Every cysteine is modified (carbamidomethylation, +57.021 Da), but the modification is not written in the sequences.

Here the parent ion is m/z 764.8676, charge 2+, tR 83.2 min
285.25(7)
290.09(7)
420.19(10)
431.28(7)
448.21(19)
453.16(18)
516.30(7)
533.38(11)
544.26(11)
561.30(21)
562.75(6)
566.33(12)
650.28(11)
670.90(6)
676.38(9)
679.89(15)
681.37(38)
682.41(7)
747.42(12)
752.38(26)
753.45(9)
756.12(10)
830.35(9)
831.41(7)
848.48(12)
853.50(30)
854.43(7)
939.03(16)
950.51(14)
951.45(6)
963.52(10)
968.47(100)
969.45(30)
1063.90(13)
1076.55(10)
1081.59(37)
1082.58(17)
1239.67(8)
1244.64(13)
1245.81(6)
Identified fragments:
290.09,y2
453.16,y3
566.33,y4
681.37,y5
752.38,y6
853.50,y7
968.47,y8
1081.59,y9
1244.64,y10
679.89,y11++
285.25,b3
448.21,b4
561.30,b5
676.38,b6
848.48,b8
963.52,b9
1076.55,b10
1239.67,b11
950.51,y8-H2O
670.90,y11-H2O++
431.28,b4-NH3
544.26,b5-NH3
830.35,b8-H2O
420.19,a4
533.38,a5
756.12,precursor-H2O++
682.41,y5 iso1
753.45,y6 iso1
854.43,y7 iso1
969.45,y8 iso1
1082.58,y9 iso1
1245.81,y10 iso1
Call: GINYLDTADLYDR
ID confidence: high, 99%
Also possible: nothing close
PTMs: none | Elemental formula: C67H101N17O24 | Calculated monoisotopic mass: 1527.7205 Da | Mass error: +0.1 ppm | Bond coverage: 10 of 12 | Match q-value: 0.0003 | Protein match: Aryl-alcohol dehydrogenase-like predicted oxidoreductase (HNR31_000086, A0A7V9Z3F8) | Residues: 41-53

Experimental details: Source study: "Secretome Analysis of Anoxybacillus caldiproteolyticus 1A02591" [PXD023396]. organism=Thermaerobacillus caldiproteolyticus. Recorded for this sample: strain: 1A02591; material: culture supernatant (secretome); medium: casein medium (0.3% casein, 0.2% yeast extract, artificial seawater, pH 7.5); time: 12 h growth at 55°C; extract: TCA/acetone precipitated proteins, trypsin digest; genome: JAEILW000000000. Enzymatic digestion was performed using trypsin. Fragmentation was carried out by CID, with LTQ Orbitrap Elite as the instrument. Fragment m/z values are accurate only to about 0.5.